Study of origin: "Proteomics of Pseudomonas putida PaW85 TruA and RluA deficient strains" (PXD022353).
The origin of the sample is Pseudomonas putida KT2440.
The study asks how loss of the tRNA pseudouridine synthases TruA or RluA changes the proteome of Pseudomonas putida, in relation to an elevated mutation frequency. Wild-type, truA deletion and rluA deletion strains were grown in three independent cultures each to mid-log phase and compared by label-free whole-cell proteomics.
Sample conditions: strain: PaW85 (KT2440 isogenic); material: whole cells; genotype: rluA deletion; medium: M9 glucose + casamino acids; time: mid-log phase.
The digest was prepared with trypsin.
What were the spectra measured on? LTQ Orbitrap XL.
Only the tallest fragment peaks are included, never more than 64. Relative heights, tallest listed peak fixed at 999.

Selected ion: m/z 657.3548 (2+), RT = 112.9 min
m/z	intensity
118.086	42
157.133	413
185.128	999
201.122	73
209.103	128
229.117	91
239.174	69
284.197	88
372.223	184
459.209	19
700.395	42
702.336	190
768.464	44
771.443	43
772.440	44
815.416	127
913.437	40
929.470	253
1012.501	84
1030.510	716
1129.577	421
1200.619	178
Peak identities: 118.086: y1+; 459.209: y4+; 702.336: y6+; 815.416: y7+; 929.470: y8+; 1030.510: y9+; 1129.577: y10+; 1200.619: y11+; 185.128: b2+; 284.197: b3+; 768.464: b7+; 229.117: y2-H2O+; 1012.501: y9-H2O+; 157.133: a2+; 201.122: int. VT
Proposed peptide: IAVTNLRSPDEV
P(correct): 99%
Formula: C56H96N16O20 | Matched intensity: 87% | Bond coverage: 9 of 11 | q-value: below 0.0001 | Protein: NADH-quinone oxidoreductase subunit B (nuoB, Q88FH6) | Position in protein: 214-225 | Protein's organism: Pseudomonas putida | Precursor neutral mass: 1312.695 Da | Order not shown by the fragments: P9-E11